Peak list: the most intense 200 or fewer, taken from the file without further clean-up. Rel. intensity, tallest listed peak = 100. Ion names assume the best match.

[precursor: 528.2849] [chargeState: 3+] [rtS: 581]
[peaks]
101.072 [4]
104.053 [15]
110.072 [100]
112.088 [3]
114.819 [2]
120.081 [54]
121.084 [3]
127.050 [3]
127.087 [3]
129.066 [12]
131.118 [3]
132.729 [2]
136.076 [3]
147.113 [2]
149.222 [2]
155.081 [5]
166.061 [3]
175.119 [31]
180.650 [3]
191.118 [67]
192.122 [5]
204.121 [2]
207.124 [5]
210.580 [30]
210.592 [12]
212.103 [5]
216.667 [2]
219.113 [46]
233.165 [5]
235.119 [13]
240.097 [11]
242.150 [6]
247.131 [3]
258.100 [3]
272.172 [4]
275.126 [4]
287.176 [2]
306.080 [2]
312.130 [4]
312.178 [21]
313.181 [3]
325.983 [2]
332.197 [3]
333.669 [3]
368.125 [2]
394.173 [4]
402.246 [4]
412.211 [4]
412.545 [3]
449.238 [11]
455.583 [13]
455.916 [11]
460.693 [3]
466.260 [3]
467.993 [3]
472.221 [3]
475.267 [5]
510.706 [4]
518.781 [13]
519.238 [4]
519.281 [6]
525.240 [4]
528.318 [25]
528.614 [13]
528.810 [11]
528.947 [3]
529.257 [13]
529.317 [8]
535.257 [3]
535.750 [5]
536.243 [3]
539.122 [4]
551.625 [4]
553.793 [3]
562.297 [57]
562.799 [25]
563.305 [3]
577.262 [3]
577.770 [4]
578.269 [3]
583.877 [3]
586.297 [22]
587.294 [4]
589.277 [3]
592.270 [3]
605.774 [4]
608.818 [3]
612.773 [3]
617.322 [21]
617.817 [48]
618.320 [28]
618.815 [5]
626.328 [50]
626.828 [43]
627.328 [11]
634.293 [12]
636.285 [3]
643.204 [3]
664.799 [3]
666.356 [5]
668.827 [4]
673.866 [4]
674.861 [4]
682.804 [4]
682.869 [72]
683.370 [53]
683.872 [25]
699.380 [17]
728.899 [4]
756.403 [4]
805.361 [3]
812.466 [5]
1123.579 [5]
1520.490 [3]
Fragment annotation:
175.119: y1
312.178: y2
449.238: y3
586.297: y4
699.380: y5
812.466: y6
475.267: y7^2
518.781: y8^2
1123.579: y9
562.297: y9^2
626.328: y10^2
682.869: y11^2
455.583: y11^3
756.403: y12^2
219.113: b2
332.197: b3
617.322: y10-18^2
617.817: y10-17^2
673.866: y11-18^2
191.118: a2
242.150: internal-IQ
247.131: internal-HH-28
275.126: internal-HH
312.130: internal-SSH
101.072: immonium Q
110.072: immonium H
112.088: immonium R-17
120.081: immonium F
121.084: immonium F 13C
192.122: a2 13C
313.181: y2 13C
455.916: y11^3 13C
519.281: y8^2 13C
562.799: y9^2 13C
563.305: y9^2 13C2
618.320: y10-17^2 13C
626.828: y10^2 13C
627.328: y10^2 13C2
683.370: y11^2 13C
683.872: y11^2 13C2
Proposed peptides:
  AFIQSSHLIHHHR | 99%
Modifications: none; Elemental formula: C71H107N25O17; Error: +3.3 ppm; Explained intensity: 70%; Residues the ladder does not order: none

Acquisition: The sample comes from Homo sapiens. Conditions of this sample: strain: U2OS; material: cells; method: Q Exactive HF; fraction: F6. Digested with trypsin. For these spectra the fragmentation method was HCD.